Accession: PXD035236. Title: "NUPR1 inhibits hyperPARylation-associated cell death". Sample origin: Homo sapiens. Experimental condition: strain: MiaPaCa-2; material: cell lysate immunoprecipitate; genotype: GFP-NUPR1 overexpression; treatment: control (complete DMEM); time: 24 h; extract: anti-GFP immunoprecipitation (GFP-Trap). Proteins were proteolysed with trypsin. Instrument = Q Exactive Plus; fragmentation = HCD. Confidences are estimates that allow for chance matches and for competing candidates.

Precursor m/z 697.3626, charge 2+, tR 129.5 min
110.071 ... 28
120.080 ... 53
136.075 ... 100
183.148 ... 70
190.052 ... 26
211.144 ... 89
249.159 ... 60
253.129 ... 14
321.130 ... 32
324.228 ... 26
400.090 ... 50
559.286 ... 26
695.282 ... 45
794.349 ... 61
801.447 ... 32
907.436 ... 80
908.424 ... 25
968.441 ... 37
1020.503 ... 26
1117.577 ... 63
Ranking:
#1 YIPLIVDIC(cam)C(cam)K 0.99
Molecular formula: C63H104N14O17S2
Monoisotopic mass: 1392.7145 Da
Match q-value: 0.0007
Protein: Rho GTPase-activating protein 21 (ARHGAP21, Q5T5U3)
Order taken from the database: Y1-I2, D7-K11
Fragment annotation:
136.075	imm. Y
183.148	internal IP-CO
211.144	internal IP
249.159	a2
324.228	internal IPL
559.286	y9 2+
695.282	y5
794.349	y6
907.436	y7
1020.503	y8
1117.577	y9